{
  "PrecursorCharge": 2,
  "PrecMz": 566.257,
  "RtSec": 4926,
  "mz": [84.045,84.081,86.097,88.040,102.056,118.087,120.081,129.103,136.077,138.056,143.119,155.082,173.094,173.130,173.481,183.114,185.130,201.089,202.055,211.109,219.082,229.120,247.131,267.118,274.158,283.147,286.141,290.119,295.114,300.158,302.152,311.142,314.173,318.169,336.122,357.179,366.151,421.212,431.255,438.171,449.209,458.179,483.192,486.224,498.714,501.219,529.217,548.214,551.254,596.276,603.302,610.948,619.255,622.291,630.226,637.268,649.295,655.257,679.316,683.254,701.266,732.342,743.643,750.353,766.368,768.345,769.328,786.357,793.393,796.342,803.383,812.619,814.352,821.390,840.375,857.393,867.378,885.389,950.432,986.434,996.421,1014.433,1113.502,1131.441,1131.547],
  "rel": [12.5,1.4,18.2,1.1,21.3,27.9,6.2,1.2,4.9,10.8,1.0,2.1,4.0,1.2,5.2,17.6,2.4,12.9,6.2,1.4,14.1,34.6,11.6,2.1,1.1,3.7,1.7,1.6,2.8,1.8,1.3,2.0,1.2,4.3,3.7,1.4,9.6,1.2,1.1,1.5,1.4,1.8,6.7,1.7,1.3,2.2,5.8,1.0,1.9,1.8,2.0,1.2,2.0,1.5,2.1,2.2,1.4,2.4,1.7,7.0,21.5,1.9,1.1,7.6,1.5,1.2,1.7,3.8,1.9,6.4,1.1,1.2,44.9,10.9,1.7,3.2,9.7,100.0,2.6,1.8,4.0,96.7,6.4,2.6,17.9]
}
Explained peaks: {"y1": 118.087, "y2": 247.131, "y3": 318.169, "y4": 431.255, "y6": 603.302, "y7": 766.368, "b2": 219.082, "b3": 366.151, "b4": 529.217, "b6": 701.266, "b7": 814.352, "b8": 885.389, "b9": 1014.433, "y2-18": 229.120, "y3-18": 300.158, "b2-64": 155.082, "b3-64": 302.152, "b6-64": 637.268, "b6-18": 683.254, "b7-64": 750.353, "b7-18": 796.342, "b8-64": 821.390, "b8-18": 867.378, "b9-64": 950.432, "b9-18": 996.421, "a4": 501.219, "a7": 786.357, "a8": 857.393, "a9": 986.434, "int AE-28": 173.094, "int LA": 185.130, "int AE": 201.089, "int M(ox)F-28": 267.118, "int FY-28": 283.147, "int GDL": 286.141, "int M(ox)F": 295.114, "int FY": 311.142, "int LAE": 314.173, "int YGD": 336.122, "int GDLA": 357.179, "int YGDL": 449.209, "int M(ox)FY": 458.179, "int FYGD": 483.192, "immonium E-18": 84.045, "immonium L/I": 86.097, "immonium D": 88.040, "immonium E": 102.056, "immonium F": 120.081, "immonium Y": 136.077}
Candidate sequences:
- AM(ox)FYGDLAEV | high
Modifications: oxidation on M2; Theoretical neutral mass: 1130.4954 Da; Share of listed intensity explained: 83%; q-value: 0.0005; Precursor neutral mass: 1130.499 Da; Order taken from the database: A1-M2, G5-D6

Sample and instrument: Sample origin: Homo sapiens. Sample conditions: run type: fraction series; strain: SK-N-MC expressing HLA-A*02:01; material: cells; health: Ewing sarcoma; treatment: untreated; extract: HLA class I peptides (bb7.2 immunoprecipitation); fraction: 8. Proteolytic digestion was not part of the sample preparation. Which instrument? Orbitrap Fusion.